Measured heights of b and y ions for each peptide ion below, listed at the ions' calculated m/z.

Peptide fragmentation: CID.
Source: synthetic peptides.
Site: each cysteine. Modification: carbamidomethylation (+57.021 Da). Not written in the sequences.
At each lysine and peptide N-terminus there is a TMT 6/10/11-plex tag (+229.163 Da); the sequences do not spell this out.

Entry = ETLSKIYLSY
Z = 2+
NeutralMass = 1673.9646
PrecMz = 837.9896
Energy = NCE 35
359.21   0.070 <b1>
460.26   0.050 <b2>
509.32   0.310 <b5 2+>
545.26   0.020 <y4>
551.82   0.140 <y7 2+>
565.86   0.510 <b6 2+>
573.34   0.050 <b3>
647.39   0.720 <b7 2+>
660.38   0.040 <b4>
703.94   1.000 <b8 2+>
747.45   0.650 <b9 2+>
1015.60   0.040 <y6>
1017.63   0.040 <b5>
1102.63   0.100 <y7>
1130.72   0.050 <b6>
1215.72   0.040 <y8>
1293.78   0.020 <b7>
1316.77   0.080 <y9>
$$$$

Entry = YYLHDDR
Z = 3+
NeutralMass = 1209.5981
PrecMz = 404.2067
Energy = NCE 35
175.12   0.420 <y1>
271.62   0.870 <y4 2+>
290.15   1.000 <y2>
328.16   0.100 <y5 2+>
393.23   0.190 <b1>
409.69   0.020 <y6 2+>
461.24   0.570 <b5 2+>
518.75   0.380 <b6 2+>
542.23   0.670 <y4>
556.30   0.760 <b2>
655.32   0.030 <y5>
669.38   0.870 <b3>
818.38   0.020 <y6>
$$$$

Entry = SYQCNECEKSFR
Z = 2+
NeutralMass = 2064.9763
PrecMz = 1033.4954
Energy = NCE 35
317.20   0.040 <b1>
322.19   0.020 <y2>
409.22   0.010 <y3>
480.27   0.060 <b2>
608.32   0.160 <b3>
649.82   0.020 <y8 2+>
729.84   0.040 <y9 2+>
766.48   0.450 <y4>
768.35   0.100 <b4>
793.87   0.030 <y10 2+>
829.39   0.060 <b9 2+>
872.91   0.090 <b10 2+>
875.40   0.130 <y11 2+>
882.40   0.160 <b5>
895.52   0.100 <y5>
946.44   0.470 <b11 2+>
1011.44   1.000 <b6>
1055.55   0.280 <y6>
1171.47   0.070 <b7>
1184.59   0.130 <y7>
1298.64   0.210 <y8>
1300.51   0.320 <b8>
1458.67   0.240 <y9>
1586.73   0.130 <y10>
1657.77   0.070 <b9>
1744.80   0.030 <b10>
1749.79   0.110 <y11>
1891.87   0.090 <b11>
$$$$

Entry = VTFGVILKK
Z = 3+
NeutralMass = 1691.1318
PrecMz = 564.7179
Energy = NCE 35
188.64   0.030 <y1 2+>
329.24   0.170 <b1>
367.27   0.070 <y2 2+>
376.28   0.320 <y1>
423.81   0.230 <y3 2+>
430.29   0.170 <b2>
480.35   0.190 <y4 2+>
529.89   0.090 <y5 2+>
558.40   0.340 <y6 2+>
577.35   0.070 <b3>
631.93   0.270 <y7 2+>
634.38   0.110 <b4>
658.94   0.290 <b8 2+>
682.46   1.000 <y8 2+>
733.53   0.400 <y2>
846.53   0.210 <b6>
959.61   0.090 <b7>
1115.79   0.020 <y6>
$$$$

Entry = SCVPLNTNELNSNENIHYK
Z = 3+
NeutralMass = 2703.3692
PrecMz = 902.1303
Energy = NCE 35
317.20   0.054 <b1>
338.70   0.125 <y3 2+>
376.28   0.661 <y1>
395.24   0.036 <y4 2+>
452.27   0.071 <y5 2+>
477.23   0.268 <b2>
516.79   0.071 <y6 2+>
539.34   0.696 <y2>
573.81   0.054 <y7 2+>
576.30   0.839 <b3>
617.32   0.179 <y8 2+>
673.35   0.179 <b4>
674.35   0.322 <y9 2+>
676.40   1.000 <y3>
730.89   0.268 <y10 2+>
786.44   0.411 <b5>
789.48   0.286 <y4>
795.41   0.089 <y11 2+>
852.43   0.232 <y12 2+>
959.98   0.071 <y14 2+>
1001.53   0.214 <b7>
1016.52   0.054 <y15 2+>
1032.57   0.143 <y6>
1065.04   0.214 <y16 2+>
1083.53   0.482 <b17 2+>
1114.58   0.054 <y17 2+>
1115.57   0.179 <b8>
1146.61   0.161 <y7>
1165.06   0.411 <b18 2+>
1194.59   0.054 <y18 2+>
1233.64   0.196 <y8>
1244.61   0.268 <b9>
1347.69   0.196 <y9>
1357.70   0.268 <b10>
1460.77   0.125 <y10>
1471.74   0.125 <b11>
1558.77   0.054 <b12>
1672.82   0.036 <b13>
1703.85   0.018 <y12>
1801.86   0.054 <b14>
1915.90   0.036 <b15>
$$$$

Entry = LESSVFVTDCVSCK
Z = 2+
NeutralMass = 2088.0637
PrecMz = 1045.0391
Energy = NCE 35
343.25   0.090 <b1>
376.28   0.220 <y1>
472.30   0.290 <b2>
536.31   0.100 <y2>
559.33   0.170 <b3>
599.29   0.010 <y8 2+>
623.34   0.360 <y3>
646.36   0.450 <b4>
722.41   0.110 <y4>
745.43   0.500 <b5>
765.88   0.030 <y11 2+>
809.39   0.020 <y12 2+>
873.92   0.100 <y13 2+>
882.44   1.000 <y5>
892.50   0.670 <b6>
991.57   0.770 <b7>
997.46   0.310 <y6>
1092.61   0.100 <b8>
1098.51   0.730 <y7>
1197.58   0.390 <y8>
1207.64   0.660 <b9>
1344.65   0.590 <y9>
1367.67   0.120 <b10>
1443.72   0.110 <y10>
1466.74   0.090 <b11>
1530.75   0.110 <y11>
1553.77   0.050 <b12>
1617.78   0.120 <y12>
1713.80   0.080 <b13>
1746.82   0.100 <y13>
$$$$

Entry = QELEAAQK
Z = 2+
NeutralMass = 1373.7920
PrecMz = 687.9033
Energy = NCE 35
358.23   0.350 <b1>
376.28   0.800 <y1>
444.77   0.100 <y6 2+>
487.27   0.850 <b2>
504.33   0.300 <y2>
575.37   0.700 <y3>
600.36   0.400 <b3>
646.41   1.000 <y4>
729.40   0.750 <b4>
775.45   0.450 <y5>
800.44   0.500 <b5>
871.47   0.350 <b6>
888.54   0.550 <y6>
999.53   0.500 <b7>
1017.58   0.600 <y7>
$$$$

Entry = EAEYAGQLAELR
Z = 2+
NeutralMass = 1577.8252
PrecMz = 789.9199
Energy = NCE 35
288.20   0.600 <y2>
359.21   0.510 <b1>
417.25   0.050 <y3>
429.25   0.020 <y8 2+>
430.25   0.340 <b2>
488.28   0.100 <y4>
559.29   1.000 <b3>
601.37   0.130 <y5>
722.36   0.780 <b4>
729.43   0.070 <y6>
793.39   0.460 <b5>
850.41   0.200 <b6>
857.48   0.530 <y8>
978.47   0.810 <b7>
1020.55   0.990 <y9>
1091.56   0.430 <b8>
1149.59   0.380 <y10>
1162.59   0.370 <b9>
1220.63   0.780 <y11>
1291.64   0.910 <b10>
1404.72   0.240 <b11>
$$$$